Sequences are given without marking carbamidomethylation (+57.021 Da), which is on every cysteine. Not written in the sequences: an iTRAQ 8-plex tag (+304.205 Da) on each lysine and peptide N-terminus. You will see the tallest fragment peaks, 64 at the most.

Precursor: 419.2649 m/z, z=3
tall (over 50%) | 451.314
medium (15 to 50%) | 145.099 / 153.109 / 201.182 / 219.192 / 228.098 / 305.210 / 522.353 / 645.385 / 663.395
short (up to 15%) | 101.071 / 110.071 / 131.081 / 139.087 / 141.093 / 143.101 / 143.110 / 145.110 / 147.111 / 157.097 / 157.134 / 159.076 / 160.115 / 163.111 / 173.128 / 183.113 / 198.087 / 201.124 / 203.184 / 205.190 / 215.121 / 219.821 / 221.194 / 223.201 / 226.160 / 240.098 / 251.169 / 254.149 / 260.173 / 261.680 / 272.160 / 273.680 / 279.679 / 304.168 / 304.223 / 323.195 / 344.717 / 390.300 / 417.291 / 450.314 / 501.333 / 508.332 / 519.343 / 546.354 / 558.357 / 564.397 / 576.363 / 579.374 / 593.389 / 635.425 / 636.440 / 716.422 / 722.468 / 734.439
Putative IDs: {"ITGSAAK": 0.90}
Error: -2.3 ppm | Matched intensity: 42% | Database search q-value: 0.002 | Source protein: EH domain-containing protein 1 (C7M84_003308, A0A3R7N5R2) | Position in protein: 441-447 | Taxon: Penaeus vannamei | Order not shown by the fragments: I1-T2
Peak annotations: 451.314 y1, 226.160 y1++, 522.353 y2, 261.680 y2++, 593.389 y3, 519.343 b2, 576.363 b3, 663.395 b4, 734.439 b5, 501.333 b2-H2O, 558.357 b3-H2O, 645.385 b4-H2O, 716.422 b5-H2O, 390.300 a1, 305.210 whole tag

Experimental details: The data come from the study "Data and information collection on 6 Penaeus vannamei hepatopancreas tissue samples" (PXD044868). The sample was sourced from Penaeus vannamei. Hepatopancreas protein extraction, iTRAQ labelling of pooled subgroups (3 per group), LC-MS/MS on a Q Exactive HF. Peptides were produced with trypsin as the protease. Spectra were acquired on Q Exactive HF.